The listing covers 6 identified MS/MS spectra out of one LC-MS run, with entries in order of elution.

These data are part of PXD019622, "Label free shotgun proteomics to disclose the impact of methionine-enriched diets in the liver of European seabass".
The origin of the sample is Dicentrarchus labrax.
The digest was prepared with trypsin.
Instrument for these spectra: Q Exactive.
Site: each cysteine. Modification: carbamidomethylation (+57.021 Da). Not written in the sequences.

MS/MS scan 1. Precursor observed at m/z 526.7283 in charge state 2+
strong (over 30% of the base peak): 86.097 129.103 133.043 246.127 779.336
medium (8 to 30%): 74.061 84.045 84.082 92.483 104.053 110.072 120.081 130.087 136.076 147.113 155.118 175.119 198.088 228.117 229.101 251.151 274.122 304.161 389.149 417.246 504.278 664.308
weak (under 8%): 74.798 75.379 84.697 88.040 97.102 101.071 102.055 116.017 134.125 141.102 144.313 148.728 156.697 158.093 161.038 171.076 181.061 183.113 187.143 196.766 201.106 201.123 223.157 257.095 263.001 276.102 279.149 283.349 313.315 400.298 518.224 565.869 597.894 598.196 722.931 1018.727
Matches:
1. CLDCSIER (confident)
Theoretical neutral mass: 1051.4427 Da; Error: -0.6 ppm; Bonds covered: 6 of 7
Interpreted peaks:
  84.045 E-H2O immonium
  86.097 L/I immonium
  88.040 D immonium
  102.055 E immonium
  133.043 a1
  158.093 y1-NH3
  175.119 y1
  183.113 int(SI-H2O)
  201.123 int(SI)
  246.127 a2
  274.122 b2
  304.161 y2
  389.149 b3
  417.246 y3
  504.278 y4
  664.308 y5
  779.336 y6

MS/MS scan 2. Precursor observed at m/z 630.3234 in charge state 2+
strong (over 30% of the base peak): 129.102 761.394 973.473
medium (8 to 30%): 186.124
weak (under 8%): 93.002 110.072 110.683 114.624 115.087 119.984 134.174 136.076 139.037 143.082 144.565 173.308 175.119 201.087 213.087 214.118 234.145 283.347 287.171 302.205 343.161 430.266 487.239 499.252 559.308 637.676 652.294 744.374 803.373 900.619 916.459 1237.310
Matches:
1. TGKPDPNEVFR (probable)
Theoretical neutral mass: 1258.6306 Da; Error: +1.3 ppm; Bonds covered: 3 of 10
Interpreted peaks:
  175.119 y1
  287.171 b3
  343.161 int(NEV)
  487.239 y8 2+
  499.252 b5
  652.294 int(PDPNEV)
  744.374 y6-NH3
  761.394 y6
  973.473 y8

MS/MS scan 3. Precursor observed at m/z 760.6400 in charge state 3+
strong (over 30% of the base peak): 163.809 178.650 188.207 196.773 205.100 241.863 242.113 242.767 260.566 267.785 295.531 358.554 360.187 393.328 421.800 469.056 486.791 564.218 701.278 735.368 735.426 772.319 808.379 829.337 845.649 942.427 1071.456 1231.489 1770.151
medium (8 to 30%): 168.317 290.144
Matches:
1. GTTGCTDINECEIGAHNCDR (probable)
Theoretical neutral mass: 2278.9001 Da; Error: -0.9 ppm; Bonds covered: 8 of 19
Interpreted peaks:
  242.113 b3-H2O
  290.144 y2
  564.218 y4
  701.278 y5
  772.319 y6
  829.337 y7
  942.427 y8
  1071.456 y9
  1231.489 y10

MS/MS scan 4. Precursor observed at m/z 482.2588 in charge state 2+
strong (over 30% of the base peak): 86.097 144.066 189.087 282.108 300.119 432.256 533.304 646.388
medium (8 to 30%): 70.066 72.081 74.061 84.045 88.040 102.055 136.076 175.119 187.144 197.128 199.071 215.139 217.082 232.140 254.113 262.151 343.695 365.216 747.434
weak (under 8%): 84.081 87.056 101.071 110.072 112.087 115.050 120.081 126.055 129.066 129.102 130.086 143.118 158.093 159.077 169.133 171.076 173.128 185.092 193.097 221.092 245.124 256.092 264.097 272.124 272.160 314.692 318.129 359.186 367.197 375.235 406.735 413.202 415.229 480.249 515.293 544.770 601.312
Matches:
1. DTTLTGLSR (confident)
Theoretical neutral mass: 962.5033 Da; Error: -0.2 ppm; Bonds covered: 7 of 8
Interpreted peaks:
  74.061 T immonium
  86.097 L/I immonium
  88.040 a1
  112.087 R-NH3 immonium
  158.093 y1-NH3
  159.077 int(TG)
  175.119 y1
  187.144 int(TL-CO)
  189.087 a2
  197.128 int(TL-H2O)
  199.071 b2-H2O
  215.139 int(TL)
  217.082 b2
  245.124 y2-NH3
  262.151 y2
  272.160 int(LTG)
  300.119 b3-H2O
  314.692 y6-H2O 2+
  318.129 b3
  365.216 y7-H2O 2+
  375.235 y3
  413.202 b4-H2O
  415.229 y4-NH3
  432.256 y4
  515.293 y5-H2O
  533.304 y5
  646.388 y6
  747.434 y7

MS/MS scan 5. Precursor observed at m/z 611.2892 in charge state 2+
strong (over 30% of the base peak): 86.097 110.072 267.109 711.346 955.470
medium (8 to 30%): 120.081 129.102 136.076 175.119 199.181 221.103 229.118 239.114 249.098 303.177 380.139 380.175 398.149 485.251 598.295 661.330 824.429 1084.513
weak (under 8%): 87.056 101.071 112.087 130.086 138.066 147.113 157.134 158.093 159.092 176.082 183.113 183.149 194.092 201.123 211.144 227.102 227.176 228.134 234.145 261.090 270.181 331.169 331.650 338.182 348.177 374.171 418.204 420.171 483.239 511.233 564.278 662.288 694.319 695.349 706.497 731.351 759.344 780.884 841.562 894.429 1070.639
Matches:
1. HEMLPEFYR (confident)
Theoretical neutral mass: 1220.5648 Da; Error: -0.8 ppm; Bonds covered: 7 of 8
Interpreted peaks:
  86.097 L/I immonium
  110.072 H immonium
  112.087 R-NH3 immonium
  120.081 F immonium
  136.076 Y immonium
  158.093 y1-NH3
  175.119 y1
  183.149 int(LP-CO)
  211.144 int(LP)
  227.102 int(PE)
  239.114 a2
  249.098 b2-H2O
  261.090 int(EM)
  267.109 b2
  338.182 y2
  374.171 int(PEF)
  380.139 b3-H2O
  398.149 b3
  483.239 a4
  485.251 y3
  511.233 b4
  694.319 y5-NH3
  711.346 y5
  824.429 y6
  955.470 y7
  1084.513 y8

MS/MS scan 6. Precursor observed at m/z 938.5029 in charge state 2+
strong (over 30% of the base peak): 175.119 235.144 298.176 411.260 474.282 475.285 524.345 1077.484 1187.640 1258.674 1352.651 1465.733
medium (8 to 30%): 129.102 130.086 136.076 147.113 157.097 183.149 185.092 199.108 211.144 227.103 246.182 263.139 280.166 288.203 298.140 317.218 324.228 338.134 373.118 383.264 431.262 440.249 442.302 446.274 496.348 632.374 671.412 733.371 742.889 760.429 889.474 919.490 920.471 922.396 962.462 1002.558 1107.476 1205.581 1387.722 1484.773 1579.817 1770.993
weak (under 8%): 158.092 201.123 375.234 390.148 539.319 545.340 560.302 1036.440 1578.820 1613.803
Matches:
1. SPLLIFKDCELENAVK (probable)
Theoretical neutral mass: 1874.9812 Da; Error: +5.4 ppm; Bonds covered: 12 of 15
Interpreted peaks:
  129.102 y1-H2O
  130.086 y1-NH3
  147.113 y1
  157.097 a2
  183.149 int(PL-CO)
  185.092 b2
  211.144 int(PL)
  246.182 y2
  280.166 b3-H2O
  298.176 b3
  317.218 y3
  324.228 int(PLL)
  383.264 a4
  411.260 b4
  431.262 y4
  496.348 a5
  524.345 b5
  560.302 y5
  671.412 b6
  733.371 y12 2+
  962.462 y8
  1077.484 y9
  1205.581 y10
  1352.651 y11
  1465.733 y12
  1578.820 y13
  1579.817 y13 isotope